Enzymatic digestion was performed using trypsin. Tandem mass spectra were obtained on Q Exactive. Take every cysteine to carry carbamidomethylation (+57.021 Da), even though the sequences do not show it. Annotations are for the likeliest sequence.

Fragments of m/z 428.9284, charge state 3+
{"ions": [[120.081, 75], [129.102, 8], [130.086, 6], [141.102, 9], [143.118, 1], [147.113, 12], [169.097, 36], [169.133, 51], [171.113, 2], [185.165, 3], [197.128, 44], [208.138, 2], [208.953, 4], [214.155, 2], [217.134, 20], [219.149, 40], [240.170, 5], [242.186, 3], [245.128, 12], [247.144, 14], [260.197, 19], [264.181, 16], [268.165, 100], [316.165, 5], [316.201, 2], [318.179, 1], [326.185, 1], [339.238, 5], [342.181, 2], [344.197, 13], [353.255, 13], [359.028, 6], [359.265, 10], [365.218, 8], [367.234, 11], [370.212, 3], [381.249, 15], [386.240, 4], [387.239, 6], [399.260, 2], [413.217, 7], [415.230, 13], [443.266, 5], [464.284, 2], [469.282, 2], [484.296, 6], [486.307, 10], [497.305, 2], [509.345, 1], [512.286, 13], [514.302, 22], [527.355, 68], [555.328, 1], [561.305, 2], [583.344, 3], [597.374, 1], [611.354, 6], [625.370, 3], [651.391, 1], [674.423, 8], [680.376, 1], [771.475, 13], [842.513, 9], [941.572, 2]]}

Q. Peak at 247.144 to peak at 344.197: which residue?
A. Observed 97.053, residue mass 97.053, matched to proline (P).

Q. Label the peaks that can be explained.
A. 147.113: y1; 260.197: y2; 359.265: y3; 527.355: y5; 264.181: y5^2+; 674.423: y6; 771.475: y7; 386.240: y7^2+; 842.513: y8; 941.572: y9; 247.144: b2; 344.197: b3; 443.266: b4; 514.302: b5; 611.354: b6; 129.102: y1-H2O; 130.086: y1-NH3; 242.186: y2-H2O; 326.185: b3-H2O; 219.149: a2; 316.201: a3; 486.307: a5; 141.102: AP-CO internal; 143.118: VA-CO internal; 169.097: AP internal; 169.133: PV-CO internal; 171.113: VA internal; 197.128: PV internal; 217.134: FP-CO internal; 245.128: FP internal; 268.165: PVA internal; 316.165: APF internal; 342.181: PFP internal; 365.218: PVAP internal; 381.249: PAVI internal; 413.217: APFP internal; 415.230: FPVA internal; 512.286: PVAPF internal; 625.370: PFPAVI internal; 120.081: F immonium

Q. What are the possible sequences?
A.
1. VFPVAPFPAVIK (prob. 99%)